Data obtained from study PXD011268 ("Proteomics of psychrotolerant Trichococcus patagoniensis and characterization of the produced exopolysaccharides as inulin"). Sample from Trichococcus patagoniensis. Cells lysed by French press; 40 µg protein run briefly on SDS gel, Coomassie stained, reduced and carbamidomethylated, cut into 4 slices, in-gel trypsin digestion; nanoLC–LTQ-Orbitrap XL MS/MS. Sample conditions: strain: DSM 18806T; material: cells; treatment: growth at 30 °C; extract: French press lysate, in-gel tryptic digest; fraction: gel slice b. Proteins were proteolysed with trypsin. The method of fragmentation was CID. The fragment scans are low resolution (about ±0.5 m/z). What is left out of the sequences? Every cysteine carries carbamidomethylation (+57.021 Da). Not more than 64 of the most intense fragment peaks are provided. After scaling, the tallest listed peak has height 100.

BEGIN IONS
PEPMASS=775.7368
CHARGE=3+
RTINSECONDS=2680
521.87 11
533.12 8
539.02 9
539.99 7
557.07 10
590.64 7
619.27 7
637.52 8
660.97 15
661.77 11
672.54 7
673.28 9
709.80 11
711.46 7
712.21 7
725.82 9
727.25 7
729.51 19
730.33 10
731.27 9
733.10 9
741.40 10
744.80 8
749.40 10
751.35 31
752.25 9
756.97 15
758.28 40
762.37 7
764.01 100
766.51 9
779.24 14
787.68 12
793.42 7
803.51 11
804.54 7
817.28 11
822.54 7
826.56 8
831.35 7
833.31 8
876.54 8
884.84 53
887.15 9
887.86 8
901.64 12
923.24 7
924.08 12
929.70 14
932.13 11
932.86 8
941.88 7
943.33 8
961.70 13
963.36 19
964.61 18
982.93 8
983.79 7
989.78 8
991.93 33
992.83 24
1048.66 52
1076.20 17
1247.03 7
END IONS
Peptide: QTITIYDVAREANVSMATVSR, 0.99
Mods: none
Chemical formula: C98H165N29O34S
Share of listed intensity explained: 31%
Backbone bonds with an ion: 9 of 20
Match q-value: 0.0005
Source protein: Catabolite control protein A (C8U37_109115, A0A2T5IKK2)
Location: 4-24
Neutral mass: 2324.189 Da
Peak identities: y16++ at 884.84 | y19++ at 1048.66 | y18++ at 991.93 | y7 at 751.35 | b13-H2O++ at 729.51 | b20++ at 1076.20 | y12++ at 660.97 | y15++ at 803.51 | y7 13C at 752.25 | y5 at 533.12 | b18++ or y18-H2O++ at 982.93 | b15++ at 831.35 | b15-H2O++ at 822.54 | b12-H2O++ at 672.54